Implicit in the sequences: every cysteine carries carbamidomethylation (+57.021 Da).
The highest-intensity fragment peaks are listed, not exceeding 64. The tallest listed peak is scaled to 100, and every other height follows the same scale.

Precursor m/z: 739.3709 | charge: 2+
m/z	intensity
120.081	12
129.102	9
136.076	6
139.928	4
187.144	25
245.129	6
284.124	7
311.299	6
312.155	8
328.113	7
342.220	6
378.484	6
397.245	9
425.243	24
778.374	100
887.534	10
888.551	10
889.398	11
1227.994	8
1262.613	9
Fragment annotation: 778.374 [y7]; 312.155 [b3]; 425.243 [b4]; 129.102 [y1-H2O]; 889.398 [y8-NH3]; 397.245 [a4]; 120.081 [imm(F)]
Likeliest peptide: [Gln->pyro-Glu]-QLSLFQPNSDAFK - 0.90
Molecular formula: C68H100N16O21 | Monoisotopic mass: 1476.7249 Da | Precursor error: +1.6 ppm | Explained intensity: 61% | Bonds covered: 3 of 12 | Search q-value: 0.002 | Protein: Protein brunelleschi (LOC113505479, A0A7E5WT46) | Residues: 362-374 | Organism: Trichoplusia ni | Precursor neutral mass: 1476.727 Da | Stretches of unproven order: Q1-S3, F5-Q6, P7-K13

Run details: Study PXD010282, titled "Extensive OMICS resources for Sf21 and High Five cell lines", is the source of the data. Species in the dataset: Spodoptera frugiperda and Trichoplusia ni. Sample conditions: strain: High Five; material: cells; extract: tryptic peptides, high pH reversed-phase prefractionated; method: MaxQuant Andromeda peak list, HCD FTMS. Enzymatic digestion was performed using trypsin. Charge deconvolution was applied to those fragments whose charge was readable.